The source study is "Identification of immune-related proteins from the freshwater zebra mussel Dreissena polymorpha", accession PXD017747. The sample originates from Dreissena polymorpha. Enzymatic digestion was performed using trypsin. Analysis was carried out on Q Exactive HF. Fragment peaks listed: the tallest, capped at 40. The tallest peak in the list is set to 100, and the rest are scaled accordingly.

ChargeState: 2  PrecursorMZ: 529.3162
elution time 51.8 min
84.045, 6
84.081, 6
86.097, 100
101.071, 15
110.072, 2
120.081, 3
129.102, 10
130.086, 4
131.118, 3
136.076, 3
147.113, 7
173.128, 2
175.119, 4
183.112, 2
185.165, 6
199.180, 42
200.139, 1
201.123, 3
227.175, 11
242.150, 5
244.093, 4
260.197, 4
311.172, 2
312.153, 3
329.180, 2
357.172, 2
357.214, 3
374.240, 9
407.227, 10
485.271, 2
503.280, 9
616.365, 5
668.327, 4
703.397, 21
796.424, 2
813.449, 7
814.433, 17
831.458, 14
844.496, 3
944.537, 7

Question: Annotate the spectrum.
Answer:
y1+ +K: 147.113
y2+ +L: 260.197
y3+ +N: 374.240
y4+ +E: 503.280
y5+ +L: 616.365
y6+ +S: 703.397
y7+ +Q: 831.458
y8+ +L: 944.537
b2+ +IL: 227.175
y1-H2O+: 129.102
y1-NH3+: 130.086
y3-NH3+: 357.214
y4-H2O+: 485.271
y7-H2O+: 813.449
y7-NH3+: 814.433
y7-H2O++: 407.227
a2+: 199.180
internal SL-CO: 173.128
internal SL-H2O: 183.112
internal SL: 201.123
internal LQ: 242.150
internal EN: 244.093
internal LQS-H2O: 311.172
internal LQS: 329.180
imm E-H2O: 84.045
imm K-NH3: 84.081
imm L/I: 86.097
imm Q: 101.071

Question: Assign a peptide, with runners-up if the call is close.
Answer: ILQSLENLK (near certain, 99%)